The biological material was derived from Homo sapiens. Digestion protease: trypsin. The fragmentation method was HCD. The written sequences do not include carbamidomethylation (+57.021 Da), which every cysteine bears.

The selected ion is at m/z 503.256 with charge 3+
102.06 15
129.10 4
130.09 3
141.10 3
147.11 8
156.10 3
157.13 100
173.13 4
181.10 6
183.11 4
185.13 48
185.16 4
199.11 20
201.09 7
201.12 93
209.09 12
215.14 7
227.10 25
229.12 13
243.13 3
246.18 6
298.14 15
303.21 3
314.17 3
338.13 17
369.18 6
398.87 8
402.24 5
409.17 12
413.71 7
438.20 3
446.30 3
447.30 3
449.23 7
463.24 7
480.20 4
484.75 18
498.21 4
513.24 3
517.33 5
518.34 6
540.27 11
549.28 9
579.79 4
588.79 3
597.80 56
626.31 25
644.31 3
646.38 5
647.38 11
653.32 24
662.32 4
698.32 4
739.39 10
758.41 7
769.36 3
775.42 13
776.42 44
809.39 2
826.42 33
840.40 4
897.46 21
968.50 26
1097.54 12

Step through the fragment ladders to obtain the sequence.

The neutral mass is 1506.746 Da for the 3+ precursor at m/z 503.256.

Here is the y series, read from the C-terminus and starting from water plus a proton (19.018):
y1 147.11: +128.09 = K
y2 303.21: +156.10 = R
y3 463.24: +160.03 = C(+57.02)
y4 626.31: +163.07 = Y
y5 739.39: +113.08 = L/I
y6 826.42: +87.03 = S
y7 897.46: +71.04 = A
y8 968.50: +71.04 = A
y9 1097.54: +129.04 = E
The whole peptide (MH+) lies 410.21 above the last y ion, matching an unread stretch

b ladder from the N-terminus, baseline proton = 1.007:
b2 185.13: +184.12 = maybe A + L/I; order not shown
b3 314.17: +129.04 = E
b5 540.27: +226.10 = maybe E + P; order not shown

Across the two ladders, b 314.17 to the complement of y 1097.54: 97.05 = P

So far the sequence reads <184.12>EPEAASLYCRK, with masses in place of the unread parts. L is written for L/I.

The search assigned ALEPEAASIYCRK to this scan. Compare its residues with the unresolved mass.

Gap 184.12 -> AL (184.121)
Peptide mass: 1506.750 Da (calculated).

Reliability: 99%
Peak identities: 147.11 y1, 303.21 y2, 463.24 y3, 626.31 y4, 739.39 y5, 826.42 y6, 413.71 y6(2+), 897.46 y7, 449.23 y7(2+), 968.50 y8, 484.75 y8(2+), 1097.54 y9, 549.28 y9(2+), 597.80 y10(2+), 398.87 y10(3+), 662.32 y11(2+), 185.13 b2, 314.17 b3, 540.27 b5, 129.10 y1-H2O, 130.09 y1-NH3, 809.39 y6-NH3, 588.79 y10-H2O(2+), 653.32 y11-H2O(2+), 157.13 a2, 173.13 int SI-CO, 183.11 int SI-H2O, 199.11 int EP-CO, 201.09 int EA, 201.12 int SI, 209.09 int EP-H2O, 215.14 int LE-CO, 227.10 int EP, 243.13 int LE, 298.14 int PEA, 369.18 int PEAA, 480.20 int YCR, 102.06 imm. E